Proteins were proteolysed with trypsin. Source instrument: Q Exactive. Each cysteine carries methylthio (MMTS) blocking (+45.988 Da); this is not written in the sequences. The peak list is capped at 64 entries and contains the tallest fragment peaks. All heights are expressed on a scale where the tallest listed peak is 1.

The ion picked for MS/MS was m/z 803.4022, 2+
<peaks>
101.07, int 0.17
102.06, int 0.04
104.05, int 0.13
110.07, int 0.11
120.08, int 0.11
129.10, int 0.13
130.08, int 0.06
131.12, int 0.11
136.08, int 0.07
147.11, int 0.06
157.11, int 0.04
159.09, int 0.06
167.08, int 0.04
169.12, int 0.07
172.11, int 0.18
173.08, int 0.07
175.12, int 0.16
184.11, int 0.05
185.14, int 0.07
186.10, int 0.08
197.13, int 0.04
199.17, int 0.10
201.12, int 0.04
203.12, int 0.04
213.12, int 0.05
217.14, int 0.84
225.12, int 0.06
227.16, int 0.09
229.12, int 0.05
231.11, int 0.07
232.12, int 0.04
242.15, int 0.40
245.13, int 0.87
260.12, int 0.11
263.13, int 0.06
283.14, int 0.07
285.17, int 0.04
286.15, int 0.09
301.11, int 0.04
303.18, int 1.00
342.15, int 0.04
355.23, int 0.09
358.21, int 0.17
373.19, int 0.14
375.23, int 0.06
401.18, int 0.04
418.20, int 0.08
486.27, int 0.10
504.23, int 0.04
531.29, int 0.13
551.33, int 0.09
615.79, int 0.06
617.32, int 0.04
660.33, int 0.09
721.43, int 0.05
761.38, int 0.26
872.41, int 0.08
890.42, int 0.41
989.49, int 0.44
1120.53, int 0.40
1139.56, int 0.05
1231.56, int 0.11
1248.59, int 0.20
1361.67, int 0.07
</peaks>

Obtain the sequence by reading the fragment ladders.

Converting the precursor at m/z 803.4022 (2+) to neutral mass gives 1604.790 Da.

Stepping through the y ions from the C-terminus, beginning from water plus a proton (19.018):
y1 175.12: +156.10 = R
y2 303.18: +128.06 = Q
y3 418.20: +115.02 = D
y4 531.29: +113.09 = L/I
y5 660.33: +129.04 = E
y6 761.38: +101.05 = T
y7 890.42: +129.04 = E
y8 989.49: +99.07 = V
y9 1120.53: +131.04 = M
y10 1248.59: +128.06 = Q
y11 1361.67: +113.08 = L/I
Intact peptide (MH+) less the final y ion: 244.13 = possibly F + P, or L/I + M (order not shown)

b-ion series, N-terminus onward, starting at 1.007 (a proton):
b2 245.13: +244.12 = possibly F + P, or L/I + M (order not shown)
b4 486.27: +241.14 = possibly L/I + Q (order not shown)
b5 617.32: +131.05 = M

That gives [gap 244.12]LQMVETELDQR; these steps do not settle the rest. I and L are not distinguished.

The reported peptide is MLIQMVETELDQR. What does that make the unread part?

ML weighs 244.125, for the gap of 244.12.
Calculated mass 1604.790 Da; observed 1604.790 Da.

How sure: 99%
Peak assignments:
104.05,imm(M)
157.11,y(1)-H2O
175.12,y(1)
217.14,a(2)
229.12,internal VE
245.13,b(2)
286.15,y(2)-NH3
303.18,y(2)
373.19,internal IQM
401.18,y(3)-NH3
418.20,y(3)
486.27,b(4)
531.29,y(4)
615.79,y(10)-H2O^2
617.32,b(5)
660.33,y(5)
761.38,y(6)
872.41,y(7)-H2O
890.42,y(7)
989.49,y(8)
1120.53,y(9)
1231.56,y(10)-NH3
1248.59,y(10)
1361.67,y(11)